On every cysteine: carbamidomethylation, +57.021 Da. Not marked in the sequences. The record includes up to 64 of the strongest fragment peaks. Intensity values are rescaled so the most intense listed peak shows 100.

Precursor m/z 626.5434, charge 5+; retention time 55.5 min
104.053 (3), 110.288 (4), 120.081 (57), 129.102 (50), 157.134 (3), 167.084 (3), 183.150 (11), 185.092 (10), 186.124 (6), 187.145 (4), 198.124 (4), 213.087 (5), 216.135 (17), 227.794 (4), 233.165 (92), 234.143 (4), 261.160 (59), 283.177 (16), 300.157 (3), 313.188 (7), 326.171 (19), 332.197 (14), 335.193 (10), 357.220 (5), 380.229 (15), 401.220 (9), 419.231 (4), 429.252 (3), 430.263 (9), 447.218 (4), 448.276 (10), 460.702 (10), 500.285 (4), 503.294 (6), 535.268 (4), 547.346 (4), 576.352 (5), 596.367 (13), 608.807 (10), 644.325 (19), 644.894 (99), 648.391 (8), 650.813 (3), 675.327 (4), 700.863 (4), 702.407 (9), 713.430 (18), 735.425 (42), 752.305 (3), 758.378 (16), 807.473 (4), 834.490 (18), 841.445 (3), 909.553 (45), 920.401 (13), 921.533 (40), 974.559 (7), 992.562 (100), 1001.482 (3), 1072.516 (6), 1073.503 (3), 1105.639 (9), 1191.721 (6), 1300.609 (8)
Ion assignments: 503.294 = y4+, 713.430 = y6+ +PL, 357.220 = y6++, 909.553 = y8+ +PV, 1191.721 = y11+ +PGK, 596.367 = y11++, 644.894 = y12++ +P, 430.263 = y12+++, 702.407 = y13++ +D, 807.473 = y15++ +PI, 921.533 = y17++ +LD, 216.135 = b2+ +SK, 313.188 = b3+ +P, 841.445 = b8+, 535.268 = b10++ +PM, 608.807 = b11++ +F, 644.325 = b12++ +A, 700.863 = b13++ +L, 758.378 = b14++ +D, 186.124 = y3-H2O++, 198.124 = b2-H2O+, 283.177 = int PGK, 300.157 = int ALD, 326.171 = int LDP, 380.229 = int PPGK, 576.352 = int PPGKPV, 104.053 = imm. M, 120.081 = imm. F
Peptide candidates:
  SKPSKPSEPMFALDPIDPPGKPVPLNITR - firm
Chemical formula: C142H230N36O41S; Calculated monoisotopic mass: 3127.6740 Da; Precursor error: +2.1 ppm; Explained intensity: 46%; Protein: Titin (Ttn, A2ASS6); Taxon: Mus musculus; Stretches of unproven order: S1-K2, S4-E8, P9-M10, P15-I16, P19-K21, P22-V23, P24-L25, N26-R29
Apparently also in the isolation window: FLASVSTVLTSK (2+), giving 234.143 = y2+, 261.160 = b2+, 332.197 = b3+, 335.193 = y3+, 419.231 = b4+, 448.276 = y4+, 547.346 = y5+, 648.391 = y6+, 735.425 = y7+, 834.490 = y8+, 992.562 = y10+

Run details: Species of origin: Mus musculus. Recorded for this sample: strain: PWK/PhJ; material: heart. Cleavage enzyme: trypsin. Acquisition: HCD on Orbitrap Exploris 480.